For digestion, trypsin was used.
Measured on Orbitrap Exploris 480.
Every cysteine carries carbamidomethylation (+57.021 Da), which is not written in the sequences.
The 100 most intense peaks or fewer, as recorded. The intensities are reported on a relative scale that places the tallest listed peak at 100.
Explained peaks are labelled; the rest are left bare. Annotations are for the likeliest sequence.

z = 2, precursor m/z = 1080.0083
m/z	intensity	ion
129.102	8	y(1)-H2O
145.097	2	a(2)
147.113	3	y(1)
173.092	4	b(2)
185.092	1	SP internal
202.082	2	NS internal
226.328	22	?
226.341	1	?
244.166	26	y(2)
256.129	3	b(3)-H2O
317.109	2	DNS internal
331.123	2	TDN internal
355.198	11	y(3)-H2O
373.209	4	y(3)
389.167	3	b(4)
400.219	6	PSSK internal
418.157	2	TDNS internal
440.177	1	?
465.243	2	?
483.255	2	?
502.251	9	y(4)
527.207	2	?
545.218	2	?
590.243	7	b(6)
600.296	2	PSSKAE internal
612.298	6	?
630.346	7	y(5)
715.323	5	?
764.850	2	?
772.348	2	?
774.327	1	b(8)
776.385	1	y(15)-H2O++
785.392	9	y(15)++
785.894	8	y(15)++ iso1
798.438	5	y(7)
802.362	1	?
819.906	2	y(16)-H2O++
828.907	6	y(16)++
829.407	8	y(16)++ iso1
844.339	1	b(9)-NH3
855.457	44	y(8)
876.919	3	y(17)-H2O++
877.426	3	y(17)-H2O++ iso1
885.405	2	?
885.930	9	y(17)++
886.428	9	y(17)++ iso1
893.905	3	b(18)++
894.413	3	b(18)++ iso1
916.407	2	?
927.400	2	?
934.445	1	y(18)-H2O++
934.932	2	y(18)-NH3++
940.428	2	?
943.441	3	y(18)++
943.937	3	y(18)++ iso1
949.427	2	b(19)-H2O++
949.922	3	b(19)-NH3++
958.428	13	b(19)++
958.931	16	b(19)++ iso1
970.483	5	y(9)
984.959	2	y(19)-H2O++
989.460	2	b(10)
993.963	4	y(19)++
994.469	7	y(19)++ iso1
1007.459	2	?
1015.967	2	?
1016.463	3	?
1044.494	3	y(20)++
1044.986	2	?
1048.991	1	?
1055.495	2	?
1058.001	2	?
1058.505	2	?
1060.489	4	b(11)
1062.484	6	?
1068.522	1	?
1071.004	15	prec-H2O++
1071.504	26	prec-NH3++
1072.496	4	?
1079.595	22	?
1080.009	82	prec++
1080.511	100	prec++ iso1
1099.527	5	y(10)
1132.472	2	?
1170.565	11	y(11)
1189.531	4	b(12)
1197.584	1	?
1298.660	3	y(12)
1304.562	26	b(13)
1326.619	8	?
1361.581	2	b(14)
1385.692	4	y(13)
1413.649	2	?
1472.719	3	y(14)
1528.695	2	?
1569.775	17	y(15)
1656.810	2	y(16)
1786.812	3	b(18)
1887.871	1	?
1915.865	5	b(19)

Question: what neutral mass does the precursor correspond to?
First m/z − 1.00728, then × 2: 2158.002 Da.

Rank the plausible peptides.
  ATTDNSPSSKAEDGPAKEEPK | almost certain, 99%